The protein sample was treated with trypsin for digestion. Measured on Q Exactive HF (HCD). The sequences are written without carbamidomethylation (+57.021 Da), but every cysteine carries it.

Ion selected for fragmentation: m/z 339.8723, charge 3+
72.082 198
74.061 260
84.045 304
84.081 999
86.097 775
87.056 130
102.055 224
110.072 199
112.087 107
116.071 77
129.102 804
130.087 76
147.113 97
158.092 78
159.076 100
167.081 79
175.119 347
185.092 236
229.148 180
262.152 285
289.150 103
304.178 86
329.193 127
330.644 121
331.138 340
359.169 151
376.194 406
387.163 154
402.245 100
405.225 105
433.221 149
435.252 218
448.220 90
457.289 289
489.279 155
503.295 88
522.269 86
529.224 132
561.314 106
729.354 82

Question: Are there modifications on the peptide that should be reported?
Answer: No modification to report.

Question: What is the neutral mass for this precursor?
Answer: In daltons, 1016.595, from (m/z − 1.00728) × 3.

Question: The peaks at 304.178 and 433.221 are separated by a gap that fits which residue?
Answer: The step is 129.043; glutamate (E) has residue mass 129.043 and matches it.

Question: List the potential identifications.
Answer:
- RFEKPGRK	good, 95%

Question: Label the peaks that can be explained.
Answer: 84.081 [imm. K-NH3] | 129.102 [y1-H2O] | 84.045 [imm. E-H2O] | 457.289 [y4] | 74.061 [y1++] | 102.055 [imm. E] | 229.148 [y4++] | 433.221 [b3] | 112.087 [imm. R-NH3] | 561.314 [b4] | 405.225 [a3] | 147.113 [y1] | 304.178 [b2] | 130.087 [y1-NH3]